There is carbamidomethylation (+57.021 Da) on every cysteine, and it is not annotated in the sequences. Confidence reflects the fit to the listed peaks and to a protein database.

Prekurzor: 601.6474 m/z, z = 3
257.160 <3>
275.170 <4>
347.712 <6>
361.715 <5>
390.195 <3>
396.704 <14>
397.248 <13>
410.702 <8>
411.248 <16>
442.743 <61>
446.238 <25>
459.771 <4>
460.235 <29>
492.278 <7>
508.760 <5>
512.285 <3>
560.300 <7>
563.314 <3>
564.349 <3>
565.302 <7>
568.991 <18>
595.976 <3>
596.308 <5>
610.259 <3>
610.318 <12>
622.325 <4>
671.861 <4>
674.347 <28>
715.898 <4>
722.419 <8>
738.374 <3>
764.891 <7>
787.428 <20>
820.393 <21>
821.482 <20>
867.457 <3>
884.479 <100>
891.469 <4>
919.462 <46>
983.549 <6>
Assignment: KES[Phospho]KGPIVPLNVADQK
Conf.: very high, 99%
Chemical formula: C76H132N21O27P; Backbone bonds with an ion: 9 of 15; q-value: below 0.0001; Source protein: Solute carrier family 12 member 2 (SLC12A2, P55011); Protein positions: 992-1007; Precursor neutral mass: 1801.920 Da; Order taken from the database: K1-G5, P6-I7, Q15-K16
What each peak is:
257.160 <3> (y2-H2O)
275.170 <4> (y2)
347.712 <6> (?)
361.715 <5> (b7-H3PO4++)
390.195 <3> (y3)
396.704 <14> (?)
397.248 <13> (?)
410.702 <8> (b7++)
411.248 <16> (b8-H3PO4++)
442.743 <61> (y8++)
446.238 <25> (?)
459.771 <4> (b9-H3PO4++)
460.235 <29> (b8++)
492.278 <7> (y9++)
508.760 <5> (b9++)
512.285 <3> (b5-H3PO4)
560.300 <7> (y5)
563.314 <3> (?)
564.349 <3> (?)
565.302 <7> (b10++)
568.991 <18> (parent-H3PO4+++)
595.976 <3> (parent-NH3+++)
596.308 <5> (parent-NH3+++ M+1)
610.259 <3> (b5)
610.318 <12> (internal PLNVAD)
622.325 <4> (b11++)
671.861 <4> (b12++)
674.347 <28> (y6)
715.898 <4> (b14-H3PO4++)
722.419 <8> (b7-H3PO4)
738.374 <3> (?)
764.891 <7> (b14++)
787.428 <20> (y7)
820.393 <21> (b7)
821.482 <20> (b8-H3PO4)
867.457 <3> (y8-NH3)
884.479 <100> (y8)
891.469 <4> (a8)
919.462 <46> (b8)
983.549 <6> (y9)

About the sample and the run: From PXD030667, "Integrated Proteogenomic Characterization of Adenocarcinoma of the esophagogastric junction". Sample organism: Homo sapiens. enzyme=trypsin. Spectrometer: autoflex.